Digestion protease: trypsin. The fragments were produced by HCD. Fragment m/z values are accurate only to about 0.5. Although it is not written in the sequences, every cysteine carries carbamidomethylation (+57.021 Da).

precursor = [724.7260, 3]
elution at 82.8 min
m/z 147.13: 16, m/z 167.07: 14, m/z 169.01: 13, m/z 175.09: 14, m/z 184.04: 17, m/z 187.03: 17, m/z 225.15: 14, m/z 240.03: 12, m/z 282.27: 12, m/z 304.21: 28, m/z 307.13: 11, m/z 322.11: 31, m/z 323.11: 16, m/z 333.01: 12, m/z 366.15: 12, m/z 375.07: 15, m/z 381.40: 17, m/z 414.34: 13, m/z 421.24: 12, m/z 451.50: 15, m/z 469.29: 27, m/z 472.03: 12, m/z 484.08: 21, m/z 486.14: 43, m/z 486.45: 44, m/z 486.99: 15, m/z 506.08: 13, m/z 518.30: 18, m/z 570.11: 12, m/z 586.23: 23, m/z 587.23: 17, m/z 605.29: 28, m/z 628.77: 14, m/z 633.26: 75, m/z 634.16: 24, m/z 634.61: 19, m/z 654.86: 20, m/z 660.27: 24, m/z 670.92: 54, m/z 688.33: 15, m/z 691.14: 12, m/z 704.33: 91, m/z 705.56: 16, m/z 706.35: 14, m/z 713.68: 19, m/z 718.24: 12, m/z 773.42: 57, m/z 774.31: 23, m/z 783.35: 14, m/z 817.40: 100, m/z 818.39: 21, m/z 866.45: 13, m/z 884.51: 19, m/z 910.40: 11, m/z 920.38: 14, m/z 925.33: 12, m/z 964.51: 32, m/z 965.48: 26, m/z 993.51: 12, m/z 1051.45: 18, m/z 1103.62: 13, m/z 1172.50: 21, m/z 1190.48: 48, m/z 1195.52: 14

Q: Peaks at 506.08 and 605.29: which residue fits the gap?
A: A difference of 99.21 is observed; it matches valine (V), residue mass 99.07.

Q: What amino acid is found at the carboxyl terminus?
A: The residue is arginine (R).

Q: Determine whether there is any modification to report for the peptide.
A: The answer is no.

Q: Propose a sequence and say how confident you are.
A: ALHPSVPAFGGSSFLAFPTLR
Confidence: 99%
Other possibilities: -

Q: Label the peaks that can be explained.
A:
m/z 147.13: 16 n/a, m/z 167.07: 14 b2-H2O, m/z 169.01: 13 n/a, m/z 175.09: 14 y1, m/z 184.04: 17 n/a, m/z 187.03: 17 n/a, m/z 225.15: 14 n/a, m/z 240.03: 12 n/a, m/z 282.27: 12 n/a, m/z 304.21: 28 b3-H2O, m/z 307.13: 11 n/a, m/z 322.11: 31 b3, m/z 323.11: 16 n/a, m/z 333.01: 12 n/a, m/z 366.15: 12 n/a, m/z 375.07: 15 n/a, m/z 381.40: 17 n/a, m/z 414.34: 13 n/a, m/z 421.24: 12 n/a, m/z 451.50: 15 n/a, m/z 469.29: 27 n/a, m/z 472.03: 12 n/a, m/z 484.08: 21 n/a, m/z 486.14: 43 y4, m/z 486.45: 44 n/a, m/z 486.99: 15 n/a, m/z 506.08: 13 b5, m/z 518.30: 18 n/a, m/z 570.11: 12 n/a, m/z 586.23: 23 n/a, m/z 587.23: 17 n/a, m/z 605.29: 28 b6, m/z 628.77: 14 n/a, m/z 633.26: 75 y5, m/z 634.16: 24 y5 M+1, m/z 634.61: 19 n/a, m/z 654.86: 20 n/a, m/z 660.27: 24 n/a, m/z 670.92: 54 n/a, m/z 688.33: 15 n/a, m/z 691.14: 12 n/a, m/z 704.33: 91 y6, m/z 705.56: 16 n/a, m/z 706.35: 14 n/a, m/z 713.68: 19 n/a, m/z 718.24: 12 n/a, m/z 773.42: 57 b8, m/z 774.31: 23 b8 M+1, m/z 783.35: 14 n/a, m/z 817.40: 100 y7, m/z 818.39: 21 y7 M+1, m/z 866.45: 13 n/a, m/z 884.51: 19 n/a, m/z 910.40: 11 n/a, m/z 920.38: 14 b9, m/z 925.33: 12 n/a, m/z 964.51: 32 y8, m/z 965.48: 26 n/a, m/z 993.51: 12 n/a, m/z 1051.45: 18 y9, m/z 1103.62: 13 n/a, m/z 1172.50: 21 n/a, m/z 1190.48: 48 b13-H2O, m/z 1195.52: 14 y11

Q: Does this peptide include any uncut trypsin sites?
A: None were missed.